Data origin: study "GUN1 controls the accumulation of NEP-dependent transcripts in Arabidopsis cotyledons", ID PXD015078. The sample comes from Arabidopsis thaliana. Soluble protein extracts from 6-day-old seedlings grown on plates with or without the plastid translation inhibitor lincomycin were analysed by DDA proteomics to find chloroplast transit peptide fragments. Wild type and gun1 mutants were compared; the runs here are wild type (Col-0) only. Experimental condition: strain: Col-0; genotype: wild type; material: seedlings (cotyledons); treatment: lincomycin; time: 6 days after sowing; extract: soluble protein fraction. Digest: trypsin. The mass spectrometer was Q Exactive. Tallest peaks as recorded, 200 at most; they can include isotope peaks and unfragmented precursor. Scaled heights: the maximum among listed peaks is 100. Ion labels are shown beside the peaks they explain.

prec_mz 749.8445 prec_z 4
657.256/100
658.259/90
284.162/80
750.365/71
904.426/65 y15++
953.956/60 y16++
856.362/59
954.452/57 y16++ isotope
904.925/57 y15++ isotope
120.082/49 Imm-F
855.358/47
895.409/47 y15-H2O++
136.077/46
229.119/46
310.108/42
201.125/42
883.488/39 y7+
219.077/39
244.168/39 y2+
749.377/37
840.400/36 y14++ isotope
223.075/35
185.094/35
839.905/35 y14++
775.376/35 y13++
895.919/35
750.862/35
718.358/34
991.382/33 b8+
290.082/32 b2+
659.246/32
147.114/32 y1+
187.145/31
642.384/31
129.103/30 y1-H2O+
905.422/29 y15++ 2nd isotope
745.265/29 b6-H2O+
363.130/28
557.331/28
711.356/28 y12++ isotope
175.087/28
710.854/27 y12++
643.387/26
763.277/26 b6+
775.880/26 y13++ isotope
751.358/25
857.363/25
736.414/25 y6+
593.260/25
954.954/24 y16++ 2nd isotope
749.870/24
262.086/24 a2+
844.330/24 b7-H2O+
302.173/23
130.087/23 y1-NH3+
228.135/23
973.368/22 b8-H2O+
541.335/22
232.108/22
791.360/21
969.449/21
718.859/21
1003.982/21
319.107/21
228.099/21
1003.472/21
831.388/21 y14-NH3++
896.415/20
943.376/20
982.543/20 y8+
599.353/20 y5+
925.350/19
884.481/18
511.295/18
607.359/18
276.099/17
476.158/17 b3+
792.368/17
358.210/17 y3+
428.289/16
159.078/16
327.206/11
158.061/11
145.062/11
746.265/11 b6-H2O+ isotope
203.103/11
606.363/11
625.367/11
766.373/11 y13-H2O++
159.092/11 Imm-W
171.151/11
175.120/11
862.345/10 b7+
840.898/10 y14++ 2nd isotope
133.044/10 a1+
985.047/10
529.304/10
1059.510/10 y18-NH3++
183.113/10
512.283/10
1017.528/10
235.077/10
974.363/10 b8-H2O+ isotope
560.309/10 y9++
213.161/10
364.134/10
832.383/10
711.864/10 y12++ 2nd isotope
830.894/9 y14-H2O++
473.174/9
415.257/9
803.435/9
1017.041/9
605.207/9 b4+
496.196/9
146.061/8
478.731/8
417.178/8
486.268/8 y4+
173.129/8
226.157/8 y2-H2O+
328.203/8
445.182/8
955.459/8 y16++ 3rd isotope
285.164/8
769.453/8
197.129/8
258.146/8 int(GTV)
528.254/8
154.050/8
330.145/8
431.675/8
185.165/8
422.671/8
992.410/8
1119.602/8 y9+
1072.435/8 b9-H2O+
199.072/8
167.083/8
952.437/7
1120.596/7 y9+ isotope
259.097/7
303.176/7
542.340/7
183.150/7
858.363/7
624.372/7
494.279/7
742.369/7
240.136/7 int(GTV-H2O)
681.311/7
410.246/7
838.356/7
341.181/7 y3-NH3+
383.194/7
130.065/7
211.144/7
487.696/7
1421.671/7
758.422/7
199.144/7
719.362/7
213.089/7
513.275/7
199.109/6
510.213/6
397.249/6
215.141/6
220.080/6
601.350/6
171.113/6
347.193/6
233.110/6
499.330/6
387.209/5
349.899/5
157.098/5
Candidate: C(+57.02)EWEGTVEVVEEEGEDHVFHLQNPK 99%
Mods: carbamidomethylation on C1; Theoretical neutral mass: 2995.3294 Da; Precursor mass error: +6.5 ppm; Precursor neutral mass: 2995.349 Da